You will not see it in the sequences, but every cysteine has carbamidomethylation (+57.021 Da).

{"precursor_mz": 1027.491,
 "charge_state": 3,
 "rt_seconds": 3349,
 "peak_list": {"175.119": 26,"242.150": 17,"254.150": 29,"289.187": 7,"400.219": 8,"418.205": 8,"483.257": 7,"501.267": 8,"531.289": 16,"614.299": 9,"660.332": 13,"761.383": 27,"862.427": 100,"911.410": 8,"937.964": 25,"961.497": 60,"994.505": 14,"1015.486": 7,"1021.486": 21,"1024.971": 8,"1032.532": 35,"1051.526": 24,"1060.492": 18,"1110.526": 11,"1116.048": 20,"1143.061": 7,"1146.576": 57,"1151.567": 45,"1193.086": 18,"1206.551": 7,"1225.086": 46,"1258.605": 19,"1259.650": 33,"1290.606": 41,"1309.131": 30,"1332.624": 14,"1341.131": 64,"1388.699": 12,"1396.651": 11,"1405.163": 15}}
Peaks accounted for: y1 = 175.119, internal LQ = 242.150, b3-18 = 254.150, b4 = 400.219, y3 = 418.205, b5-18 = 483.257, b5 = 501.267, y4 = 531.289, b6-18 = 614.299, y5 = 660.332, y6 = 761.383, y7 = 862.427, b16^2 = 911.410, y16^2 = 937.964, y8 = 961.497, y17^2 = 994.505, precursor-18^3 = 1021.486, b18^2 = 1024.971, y9 = 1032.532, y18^2 = 1051.526, b19^2 = 1060.492, y19^2 = 1116.048, y20-17^2 = 1143.061, y10 = 1146.576, y20^2 = 1151.567, y21-64^2 = 1193.086, b11 = 1206.551, y21^2 = 1225.086, y22-64^2 = 1258.605, y11 = 1259.650, y22^2 = 1290.606, y23-64^2 = 1309.131, y23-17^2 = 1332.624, y23^2 = 1341.131, y12 = 1388.699, y24-17^2 = 1396.651, y24^2 = 1405.163
Possible identities:
1. GTLQTMM[Oxidation]AENIRDNTELNAVTTELQDR: 99%
PTMs: oxidation on M7
Theoretical neutral mass: 3079.4550 Da
Bond coverage: 20 of 26
Source protein: Chromosome condensation protein dpy-27 (dpy-27, P48996)
Residues: 534-560
Species: Caenorhabditis elegans

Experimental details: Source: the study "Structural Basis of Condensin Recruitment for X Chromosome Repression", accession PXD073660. Origin (species): Caenorhabditis elegans. The sample: treatment: BS3 cross-linking; dose: 0.5 mM BS3; extract: in-gel trypsin digest of cross-linked bands. Proteolysis was carried out with trypsin. Recorded on Orbitrap Ascend.